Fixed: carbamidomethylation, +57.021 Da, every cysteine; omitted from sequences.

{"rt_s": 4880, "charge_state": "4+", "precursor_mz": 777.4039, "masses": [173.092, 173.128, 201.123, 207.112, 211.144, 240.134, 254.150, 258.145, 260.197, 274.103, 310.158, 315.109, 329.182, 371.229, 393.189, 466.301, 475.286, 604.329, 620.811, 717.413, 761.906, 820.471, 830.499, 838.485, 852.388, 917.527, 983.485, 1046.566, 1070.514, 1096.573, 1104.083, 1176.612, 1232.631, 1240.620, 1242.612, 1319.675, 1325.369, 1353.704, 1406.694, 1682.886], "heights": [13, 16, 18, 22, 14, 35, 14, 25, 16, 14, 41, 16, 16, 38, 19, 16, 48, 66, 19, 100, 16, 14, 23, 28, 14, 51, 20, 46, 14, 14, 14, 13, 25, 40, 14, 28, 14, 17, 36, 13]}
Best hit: GTVLIK(+226.08)SADELLSFSSGEESLLESQIK - fairly confident
Molecular formula: C136H224N32O48S; Monoisotopic mass: 3105.5791 Da; Precursor error: +2.4 ppm; Matched intensity: 73%; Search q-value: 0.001; Organism: Drosophila melanogaster; Precursor neutral mass: 3105.586 Da; Order taken from the database: G1-V3, I5-K6, S7-E10, L12-F14, G17-E18, S24-Q25, I26-K27
Peaks accounted for:
m/z 717.413: y(6)
m/z 604.329: y(5)
m/z 917.527: y(8)
m/z 475.286: y(4)
m/z 1046.566: y(9)
m/z 1240.620: b(10)
m/z 371.229: b(4)
m/z 1406.694: y(13)
m/z 240.134: b(3)-H2O
m/z 838.485: b(6)
m/z 1319.675: y(12)
m/z 258.145: b(3)
m/z 1232.631: y(11)
m/z 830.499: y(7)
m/z 620.811: b(10) 2+
m/z 201.123: TV internal
m/z 1353.704: b(11)
m/z 466.301: b(5)-H2O
m/z 329.182: SQI internal
m/z 173.128: TV-CO internal
m/z 260.197: y(2)
m/z 820.471: b(6)-H2O
m/z 274.103: SAD internal
m/z 1682.886: b(14)-H2O

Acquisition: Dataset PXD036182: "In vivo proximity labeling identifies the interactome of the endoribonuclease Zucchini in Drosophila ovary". The specimen is from Drosophila melanogaster. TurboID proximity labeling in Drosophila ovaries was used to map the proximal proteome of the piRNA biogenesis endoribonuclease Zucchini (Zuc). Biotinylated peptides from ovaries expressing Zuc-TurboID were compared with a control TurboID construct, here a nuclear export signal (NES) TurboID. Experimental condition: material: ovary; extract: streptavidin-enriched biotinylated peptides. Proteolysis: trypsin. Instrument and fragmentation method: Orbitrap Eclipse, HCD.